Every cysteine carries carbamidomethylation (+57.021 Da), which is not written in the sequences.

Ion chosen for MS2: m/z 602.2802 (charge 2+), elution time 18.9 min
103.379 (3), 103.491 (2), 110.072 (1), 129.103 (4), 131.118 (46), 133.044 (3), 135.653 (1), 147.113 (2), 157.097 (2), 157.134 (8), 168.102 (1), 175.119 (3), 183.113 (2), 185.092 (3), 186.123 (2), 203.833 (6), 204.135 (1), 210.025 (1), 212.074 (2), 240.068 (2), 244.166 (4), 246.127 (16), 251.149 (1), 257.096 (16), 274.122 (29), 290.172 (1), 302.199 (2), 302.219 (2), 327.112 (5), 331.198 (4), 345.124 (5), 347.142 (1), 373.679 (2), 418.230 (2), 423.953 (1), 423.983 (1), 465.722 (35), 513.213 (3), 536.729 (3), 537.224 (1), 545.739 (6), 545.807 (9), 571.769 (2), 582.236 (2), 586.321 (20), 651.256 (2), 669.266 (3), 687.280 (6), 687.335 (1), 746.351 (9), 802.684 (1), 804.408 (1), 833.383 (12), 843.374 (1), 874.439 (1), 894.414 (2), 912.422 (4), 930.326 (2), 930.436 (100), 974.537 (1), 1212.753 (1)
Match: LCPSCPASSPK - 99%
Modifications: only the fixed ones | Formula: C49H82N14O17S2 | Calculated mass: 1202.5424 Da | Share of listed intensity explained: 66% | Bonds covered: 9 of 10 | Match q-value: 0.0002 | Protein: Insulin receptor substrate 2 (IRS2, Q9Y4H2) | Species: Homo sapiens | Neutral mass: 1202.546 Da | Stretches of unproven order: P6-A7
Peak labels: y1-H2O = 129.10, Imm-C(cam) = 133.04, y1 = 147.11, int(PS-CO) = 157.10, int(PS) = 185.09, y2 = 244.17, a2 = 246.13, b2 = 274.12, int(CPS-H2O) = 327.11, y3 = 331.20, int(CPS) = 345.12, y7^2+ = 373.68, y4 = 418.23, y9^2+ = 465.72, int(PSCPA) = 513.21, y10-H2O^2+ = 536.73, y10-NH3^2+ = 537.22, y10^2+ = 545.74, y6 = 586.32, y7 = 746.35, y8 = 833.38, y9-H2O = 912.42, y9 = 930.44

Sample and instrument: Sample from Homo sapiens. The peptides result from digestion with trypsin. The peptide ions were fragmented by HCD.